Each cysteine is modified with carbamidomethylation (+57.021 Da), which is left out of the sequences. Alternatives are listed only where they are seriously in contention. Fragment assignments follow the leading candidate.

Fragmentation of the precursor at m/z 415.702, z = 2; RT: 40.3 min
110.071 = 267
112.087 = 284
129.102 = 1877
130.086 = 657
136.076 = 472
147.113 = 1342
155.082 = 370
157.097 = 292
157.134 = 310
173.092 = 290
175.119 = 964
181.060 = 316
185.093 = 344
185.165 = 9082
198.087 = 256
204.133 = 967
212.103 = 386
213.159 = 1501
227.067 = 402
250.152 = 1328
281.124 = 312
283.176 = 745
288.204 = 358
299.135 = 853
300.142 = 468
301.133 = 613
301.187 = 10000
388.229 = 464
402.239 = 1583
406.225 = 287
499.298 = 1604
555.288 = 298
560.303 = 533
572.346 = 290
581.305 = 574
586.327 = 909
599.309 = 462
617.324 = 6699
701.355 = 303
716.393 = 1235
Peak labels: 175.119 y1 +R; 288.204 y2 +L; 402.239 y3 +N; 499.298 y4 +P; 250.152 y4++; 586.327 y5 +S; 701.355 y6 +D; 227.067 b2-H2O; 112.087 R-NH3 immonium
Possible peptides:
1) EDSPNLR | fairly high
Mods: none | Elemental formula: C33H55N11O14 | Intensity explained: 15% | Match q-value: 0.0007 | Source protein: Glutathione S-transferase omega-1 (Gsto1, O09131) | Residues: 137-143 | Measured neutral mass: 829.389 Da | Residues the ladder does not order: none
Likely also present: LVGGTTPGK, charge 2, m/z 415.24; its peaks: 147.113 y1; 204.133 y2; 213.159 b2; 301.187 y3; 560.303 y6; 617.324 y7; 716.393 y8

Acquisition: Species sampled: Mus musculus. The sample was digested using trypsin. Mass spectrometer Orbitrap Exploris 480, fragmentation HCD.